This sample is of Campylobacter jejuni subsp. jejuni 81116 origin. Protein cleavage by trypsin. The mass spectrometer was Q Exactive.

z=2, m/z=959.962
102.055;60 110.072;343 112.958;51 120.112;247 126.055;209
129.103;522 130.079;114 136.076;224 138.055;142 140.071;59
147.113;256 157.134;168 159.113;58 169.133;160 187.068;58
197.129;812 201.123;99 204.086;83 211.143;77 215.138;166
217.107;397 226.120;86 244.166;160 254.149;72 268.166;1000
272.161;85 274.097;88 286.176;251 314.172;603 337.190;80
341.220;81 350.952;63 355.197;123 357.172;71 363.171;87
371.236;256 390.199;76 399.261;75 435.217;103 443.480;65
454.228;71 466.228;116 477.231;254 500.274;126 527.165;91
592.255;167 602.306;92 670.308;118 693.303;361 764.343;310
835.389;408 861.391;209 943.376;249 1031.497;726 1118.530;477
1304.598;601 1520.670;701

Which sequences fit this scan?
LTAISEGESPVAATDSNEK
Confidence in the match: firm, 99%

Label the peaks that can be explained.
102.055 is immonium E, 129.103 is y1-18, 147.113 is y1, 197.129 is b2-18, 201.123 is internal-IS, 215.138 is b2, 254.149 is internal-AIS-18, 268.166 is b3-18, 272.161 is internal-AIS, 286.176 is b3, 355.197 is internal-SPVA, 390.199 is y3, 399.261 is b4, 477.231 is y4, 592.255 is y5, 693.303 is y6, 764.343 is y7, 835.389 is y8, 1031.497 is y10, 1118.530 is y11, 1304.598 is y13, 1520.670 is y15

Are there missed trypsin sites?
No, none.

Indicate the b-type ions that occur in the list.
b2, b3 and b4.

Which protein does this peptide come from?
histidine kinase (FMI72_07195, A0A6C7MHX1), residues 124 to 142; it is shared, with other genes numbering 12.

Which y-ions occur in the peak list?
y1, y3, y4, y5, y6, y7, y8, y10, y11, y13 and y15.